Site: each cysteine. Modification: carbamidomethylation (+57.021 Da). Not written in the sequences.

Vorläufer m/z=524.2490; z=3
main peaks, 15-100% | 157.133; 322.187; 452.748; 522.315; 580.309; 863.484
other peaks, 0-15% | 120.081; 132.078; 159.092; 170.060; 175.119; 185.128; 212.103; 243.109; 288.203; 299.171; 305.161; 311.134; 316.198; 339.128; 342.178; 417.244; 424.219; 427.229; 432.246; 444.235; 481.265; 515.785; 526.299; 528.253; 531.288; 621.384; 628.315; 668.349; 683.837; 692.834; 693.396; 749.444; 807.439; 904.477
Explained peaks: 175.119 is y1, 159.092 is imm. W, 288.203 is y2, 668.349 is y5, 628.315 is y10(2+), 692.834 is y11(2+), 528.253 is y8(2+), 531.288 is y4, 683.837 is y11-H2O(2+)
Top candidate: WESLCNIHENIR
Conf.: strong, 90%
Close rivals: nothing close
Modified residues: only the fixed ones | Formula: C67H103N21O21S | Monoisotopic mass: 1569.7358 Da | Bonds covered: 7 of 11 | Precursor neutral mass: 1569.725 Da | Order taken from the database: S3-L4, C5-I7, E9-N10
Probably co-isolated: SGPNIYELR/2 at m/z 524.77, with 417.244 is y3, 580.309 is y4, 693.396 is y5, 807.439 is y6

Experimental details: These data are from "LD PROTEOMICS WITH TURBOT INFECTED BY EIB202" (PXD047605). Species: Scophthalmus maximus. The sample: material: liver lipid droplets; time: 48 hours post-injection; treatment: PBS injection (control). Protease used: trypsin. These are HCD spectra acquired on Q Exactive HF.